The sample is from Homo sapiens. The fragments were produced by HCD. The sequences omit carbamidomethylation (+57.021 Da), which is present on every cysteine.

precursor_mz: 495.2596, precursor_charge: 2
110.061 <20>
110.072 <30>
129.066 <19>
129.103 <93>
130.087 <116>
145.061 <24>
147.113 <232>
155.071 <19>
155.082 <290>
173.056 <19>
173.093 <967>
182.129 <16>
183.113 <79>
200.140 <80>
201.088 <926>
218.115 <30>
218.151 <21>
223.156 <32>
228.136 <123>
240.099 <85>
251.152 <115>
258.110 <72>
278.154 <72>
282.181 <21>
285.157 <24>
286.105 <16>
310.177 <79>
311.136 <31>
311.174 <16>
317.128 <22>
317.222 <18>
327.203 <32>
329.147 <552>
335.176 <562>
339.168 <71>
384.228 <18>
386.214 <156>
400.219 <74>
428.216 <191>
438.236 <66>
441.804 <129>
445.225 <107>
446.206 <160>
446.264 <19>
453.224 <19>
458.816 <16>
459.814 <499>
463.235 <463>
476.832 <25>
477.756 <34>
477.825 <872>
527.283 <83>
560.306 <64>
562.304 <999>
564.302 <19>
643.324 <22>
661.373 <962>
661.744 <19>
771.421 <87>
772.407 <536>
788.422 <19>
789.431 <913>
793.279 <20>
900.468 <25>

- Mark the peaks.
  562.304 y5
173.093 a2
661.373 y6
201.088 b2
789.431 y7
335.176 y3
329.147 b3
772.407 y7-NH3
463.235 y4
147.113 y1
428.216 b4
446.206 y4-NH3
228.136 int QV
130.087 y1-NH3
445.225 y4-H2O
129.103 y1-H2O
240.099 int EQ-H2O
527.283 b5
200.140 int QV-CO
400.219 a4
258.110 int EQ
278.154 y2
327.203 int QVV
311.136 b3-H2O
900.468 y8-H2O
285.157 int VQG
317.128 int QGM
384.228 int VVQG

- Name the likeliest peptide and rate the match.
  AEQVVQGMK
Estimated confidence: 0.99
Close rivals: none

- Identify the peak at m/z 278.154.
  m/z 278.154 represents y2, namely the last 2 residues (MK), charge 1+.